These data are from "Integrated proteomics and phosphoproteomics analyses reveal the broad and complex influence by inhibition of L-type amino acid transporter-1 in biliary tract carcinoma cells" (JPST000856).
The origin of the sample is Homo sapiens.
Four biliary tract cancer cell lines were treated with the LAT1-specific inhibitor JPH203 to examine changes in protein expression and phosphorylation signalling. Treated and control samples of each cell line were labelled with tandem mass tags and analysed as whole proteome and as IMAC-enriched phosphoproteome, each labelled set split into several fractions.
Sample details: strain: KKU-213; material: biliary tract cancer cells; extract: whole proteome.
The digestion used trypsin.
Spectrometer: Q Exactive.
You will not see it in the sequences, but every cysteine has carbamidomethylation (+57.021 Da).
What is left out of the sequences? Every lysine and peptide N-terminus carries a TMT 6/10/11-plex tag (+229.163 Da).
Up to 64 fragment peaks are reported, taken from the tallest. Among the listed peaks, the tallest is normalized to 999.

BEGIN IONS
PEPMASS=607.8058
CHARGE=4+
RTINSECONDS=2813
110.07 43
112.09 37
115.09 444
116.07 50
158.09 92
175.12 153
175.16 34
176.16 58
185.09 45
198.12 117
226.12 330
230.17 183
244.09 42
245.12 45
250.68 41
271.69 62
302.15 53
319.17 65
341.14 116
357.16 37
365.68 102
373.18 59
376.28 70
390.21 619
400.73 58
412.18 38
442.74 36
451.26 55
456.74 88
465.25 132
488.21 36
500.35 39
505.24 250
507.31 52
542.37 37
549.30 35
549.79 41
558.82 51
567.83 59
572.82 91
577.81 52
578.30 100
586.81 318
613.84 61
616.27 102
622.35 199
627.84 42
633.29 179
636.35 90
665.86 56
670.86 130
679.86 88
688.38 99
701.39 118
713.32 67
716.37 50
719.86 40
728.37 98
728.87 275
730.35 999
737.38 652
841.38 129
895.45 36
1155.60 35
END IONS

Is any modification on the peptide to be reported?
The answer is no.

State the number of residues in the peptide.
Number of residues: 20.

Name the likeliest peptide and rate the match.
RREEEVSGVSDPQPQDAGSR, firm, 99%

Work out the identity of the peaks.
112.09 immonium R-NH3, 158.09 y(1)-NH3, 175.12 y(1), 198.12 internal PQ-CO, 226.12 internal PQ, 230.17 cleaved tag, 244.09 internal QD, 245.12 y(2)-NH3, 271.69 b(2)++, 302.15 y(3)-NH3, 319.17 y(3), 341.14 internal DPQ, 357.16 y(7)-NH3++, 365.68 y(7)++, 373.18 y(4)-NH3, 390.21 y(4), 400.73 b(4)++, 412.18 internal PQDA, 456.74 b(5)-NH3++, 465.25 b(5)++, 488.21 y(5)-NH3, 505.24 y(5), 542.37 b(2), 549.30 b(7)-H2O++, 549.79 b(7)-NH3++, 577.81 b(8)-H2O++, 578.30 b(8)-NH3++, 586.81 b(8)++, 616.27 y(6)-NH3, 627.84 b(9)-NH3++, 633.29 y(6), 636.35 b(9)++, 670.86 b(10)-H2O++, 679.86 b(10)++, 713.32 y(7)-NH3, 728.37 b(11)-H2O++, 728.87 b(11)-NH3++, 730.35 y(7), 737.38 b(11)++, 841.38 y(8)-NH3, 1155.60 b(8)-NH3

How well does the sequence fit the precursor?
The expected m/z is 607.8058, making the error 0.0 ppm.

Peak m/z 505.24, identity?
At m/z 505.24: y(5), corresponding to the last 5 residues (DAGSR), charge 1+.

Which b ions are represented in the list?
b2, b4, b5, b8, b9, b10 and b11.

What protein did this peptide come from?
E3 SUMO-protein ligase CBX4 (CBX4, O00257), residues 327 to 346.